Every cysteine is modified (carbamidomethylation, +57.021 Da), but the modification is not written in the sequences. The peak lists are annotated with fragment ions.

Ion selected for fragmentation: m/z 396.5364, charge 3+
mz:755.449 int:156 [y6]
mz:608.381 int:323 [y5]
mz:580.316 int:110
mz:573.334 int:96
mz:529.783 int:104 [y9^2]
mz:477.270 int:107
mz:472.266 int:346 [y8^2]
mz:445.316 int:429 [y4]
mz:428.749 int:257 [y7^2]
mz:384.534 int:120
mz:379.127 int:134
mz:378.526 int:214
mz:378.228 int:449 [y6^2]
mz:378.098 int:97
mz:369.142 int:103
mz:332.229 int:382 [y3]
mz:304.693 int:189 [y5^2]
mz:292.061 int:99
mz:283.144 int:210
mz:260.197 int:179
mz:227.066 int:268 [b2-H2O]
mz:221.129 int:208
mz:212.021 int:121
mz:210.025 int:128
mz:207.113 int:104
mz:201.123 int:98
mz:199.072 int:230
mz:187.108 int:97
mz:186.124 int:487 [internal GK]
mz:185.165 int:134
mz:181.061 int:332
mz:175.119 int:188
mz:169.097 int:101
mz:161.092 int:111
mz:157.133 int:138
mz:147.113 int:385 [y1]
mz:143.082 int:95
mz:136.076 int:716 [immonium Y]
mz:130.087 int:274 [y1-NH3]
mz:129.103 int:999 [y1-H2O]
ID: EDSTFYLGKK (firm)
Chemical formula: C54H82N12O18
Explained intensity: 62%
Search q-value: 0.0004
Source protein: Large ribosomal subunit protein eL33 (rpl35a, Q55BN7)
Residues: 36-45
Order not fixed by the main ion series: G8-K9

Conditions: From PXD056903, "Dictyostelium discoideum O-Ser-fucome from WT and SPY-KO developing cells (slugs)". The sample analysed here came from Dictyostelium discoideum. Sample details: strain: AX3; genotype: wild type; treatment: immunoprecipitation with anti-O-Ser-fucose antibody; extract: anti-FOS immunoprecipitate. Protein digestion was performed with trypsin. MS instrument: Q Exactive Plus | fragmentation: HCD.